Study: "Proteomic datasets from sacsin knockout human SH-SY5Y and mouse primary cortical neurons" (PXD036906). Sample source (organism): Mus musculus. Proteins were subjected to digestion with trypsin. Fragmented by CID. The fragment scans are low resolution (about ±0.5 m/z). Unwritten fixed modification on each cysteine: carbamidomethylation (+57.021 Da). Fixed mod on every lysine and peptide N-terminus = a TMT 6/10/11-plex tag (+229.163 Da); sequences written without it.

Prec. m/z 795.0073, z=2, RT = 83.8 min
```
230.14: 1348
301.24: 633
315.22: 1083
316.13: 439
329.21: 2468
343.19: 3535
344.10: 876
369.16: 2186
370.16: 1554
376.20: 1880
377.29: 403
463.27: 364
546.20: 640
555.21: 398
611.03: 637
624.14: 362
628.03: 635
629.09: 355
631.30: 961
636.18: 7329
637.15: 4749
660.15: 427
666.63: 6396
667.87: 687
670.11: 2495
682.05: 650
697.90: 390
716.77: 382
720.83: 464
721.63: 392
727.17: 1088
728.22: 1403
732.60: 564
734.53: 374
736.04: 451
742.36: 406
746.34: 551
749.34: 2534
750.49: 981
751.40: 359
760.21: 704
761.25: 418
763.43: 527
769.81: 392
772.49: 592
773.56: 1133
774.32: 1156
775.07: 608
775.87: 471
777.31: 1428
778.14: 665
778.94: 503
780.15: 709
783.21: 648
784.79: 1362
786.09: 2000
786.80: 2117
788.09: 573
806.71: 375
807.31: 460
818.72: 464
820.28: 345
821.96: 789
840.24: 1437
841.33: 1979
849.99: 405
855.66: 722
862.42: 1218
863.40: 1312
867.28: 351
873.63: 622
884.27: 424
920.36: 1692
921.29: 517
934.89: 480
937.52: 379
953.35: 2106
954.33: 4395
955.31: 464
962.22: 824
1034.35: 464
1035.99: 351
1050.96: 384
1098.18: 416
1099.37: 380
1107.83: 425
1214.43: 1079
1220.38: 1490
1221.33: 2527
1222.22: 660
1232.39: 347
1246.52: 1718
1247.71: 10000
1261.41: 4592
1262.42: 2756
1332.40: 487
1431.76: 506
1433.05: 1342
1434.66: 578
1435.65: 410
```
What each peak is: y1 +K at 376.20, y3 +PY at 636.18, y4 +L at 749.34, y5 +L at 862.42, y9 at 1246.52, b1 +L at 343.19, b5 at 727.17, b6 +L at 840.24, b7 +L at 953.35, a1 at 315.22, precursor-H2O++ at 786.09, y1 13C at 377.29, y4 13C at 750.49
Rank 1: LPTSVLLPYK
Estimated probability: 0.98
Other possibilities: none
Modifications: only the fixed ones; Formula: C71[13C]8H131N13[15N]2O18; Theoretical neutral mass: 1588.0006 Da; Taxon: Mus musculus; Measured neutral mass: 1588.000 Da